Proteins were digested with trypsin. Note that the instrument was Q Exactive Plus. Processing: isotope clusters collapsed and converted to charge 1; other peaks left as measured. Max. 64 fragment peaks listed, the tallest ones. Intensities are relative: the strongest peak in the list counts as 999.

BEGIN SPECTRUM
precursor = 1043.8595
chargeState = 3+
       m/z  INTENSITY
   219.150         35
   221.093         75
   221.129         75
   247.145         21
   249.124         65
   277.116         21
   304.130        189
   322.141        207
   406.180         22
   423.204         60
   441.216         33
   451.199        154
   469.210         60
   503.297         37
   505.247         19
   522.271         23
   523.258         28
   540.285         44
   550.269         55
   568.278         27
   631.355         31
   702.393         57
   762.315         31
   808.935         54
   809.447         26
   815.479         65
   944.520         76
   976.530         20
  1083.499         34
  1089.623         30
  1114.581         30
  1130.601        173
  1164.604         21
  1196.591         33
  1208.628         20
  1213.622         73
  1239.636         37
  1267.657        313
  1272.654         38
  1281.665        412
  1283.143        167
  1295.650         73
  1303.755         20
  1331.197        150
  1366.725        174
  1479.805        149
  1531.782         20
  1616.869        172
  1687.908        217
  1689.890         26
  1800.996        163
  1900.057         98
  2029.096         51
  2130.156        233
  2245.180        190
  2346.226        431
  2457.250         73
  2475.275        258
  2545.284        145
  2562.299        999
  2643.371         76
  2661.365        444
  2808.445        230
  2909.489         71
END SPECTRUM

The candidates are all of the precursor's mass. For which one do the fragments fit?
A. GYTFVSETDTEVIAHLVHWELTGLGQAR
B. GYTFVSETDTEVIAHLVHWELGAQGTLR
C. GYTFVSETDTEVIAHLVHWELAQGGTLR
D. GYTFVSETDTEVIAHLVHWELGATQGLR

C. Matching b and y ions: 27 for A, 27 for B, 29 for C and 27 for D.

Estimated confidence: 99%
Peak identities: 219.15: int. FV-CO, 221.09: b2, 221.13: int. TF-CO, 247.15: int. FV, 249.12: int. TF, 304.13: b3-H2O, 322.14: b3, 441.22: a4, 451.20: b4-H2O, 469.21: b4, 503.30: y5, 540.29: a5, 550.27: b5-H2O, 568.28: b5, 631.36: y6, 702.39: y7, 808.94: y14 2+, 815.48: y8, 944.52: y9, 1114.58: y20-NH3 2+, 1130.60: y10, 1164.60: y21-H2O 2+, 1267.66: y11, 1272.65: y23-H2O 2+, 1281.67: y23 2+, 1331.20: y24 2+, 1366.73: y12, 1479.81: y13, 1616.87: y14, 1687.91: y15, 1801.00: y16, 1900.06: y17, 2029.10: y18, 2130.16: y19, 2245.18: y20, 2346.23: y21, 2457.25: y22-H2O, 2475.28: y22, 2545.28: y23-NH3, 2562.30: y23, 2643.37: y24-H2O, 2661.37: y24, 2808.45: y25, 2909.49: y26